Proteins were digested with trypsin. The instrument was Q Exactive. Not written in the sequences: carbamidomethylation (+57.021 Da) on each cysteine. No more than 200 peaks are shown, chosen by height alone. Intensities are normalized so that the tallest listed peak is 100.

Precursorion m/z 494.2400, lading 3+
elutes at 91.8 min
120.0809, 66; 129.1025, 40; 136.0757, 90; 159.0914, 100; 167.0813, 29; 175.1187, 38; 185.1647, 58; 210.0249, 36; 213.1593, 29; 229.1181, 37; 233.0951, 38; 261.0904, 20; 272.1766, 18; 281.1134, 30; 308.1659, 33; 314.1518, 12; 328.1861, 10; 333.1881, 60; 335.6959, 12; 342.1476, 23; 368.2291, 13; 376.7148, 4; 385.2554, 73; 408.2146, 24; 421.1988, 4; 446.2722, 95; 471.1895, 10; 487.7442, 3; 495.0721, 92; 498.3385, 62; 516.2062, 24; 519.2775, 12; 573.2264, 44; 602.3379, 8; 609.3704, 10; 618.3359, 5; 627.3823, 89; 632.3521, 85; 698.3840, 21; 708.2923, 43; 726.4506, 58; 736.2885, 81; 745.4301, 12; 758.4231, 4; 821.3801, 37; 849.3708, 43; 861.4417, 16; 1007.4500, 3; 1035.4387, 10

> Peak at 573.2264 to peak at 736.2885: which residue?
Gap 163.0621: tyrosine (Y), residue mass 163.0633.

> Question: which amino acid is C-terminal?
The residue is arginine (R).

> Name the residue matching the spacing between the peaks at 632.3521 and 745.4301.
That is a gap of 113.0780, so it matches leucine or isoleucine (L/I) (residue mass 113.0841).

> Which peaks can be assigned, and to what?
175.1187 is y(1) +R; 333.1881 is y(3) +TG; 446.2722 is y(4) +I; 632.3521 is y(5) +W; 745.4301 is y(6) +L; 516.2062 is b(4); 573.2264 is b(5) +G; 736.2885 is b(6) +Y; 849.3708 is b(7) +L; 308.1659 is y(5)-NH3^2; 708.2923 is a(6); 821.3801 is a(7); 136.0757 is immonium Y; 159.0914 is immonium W

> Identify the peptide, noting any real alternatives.
#1 RDEDGYLWITGR	high

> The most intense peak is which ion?
Identity of m/z 159.0914: immonium W - the immonium ion of tryptophan.

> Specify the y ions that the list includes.
y1, y3, y4, y5 and y6.

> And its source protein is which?
Acetyl-coenzyme A synthetase (acs-19, Q18496), residues 535 to 546.

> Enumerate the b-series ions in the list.
b4, b5, b6 and b7.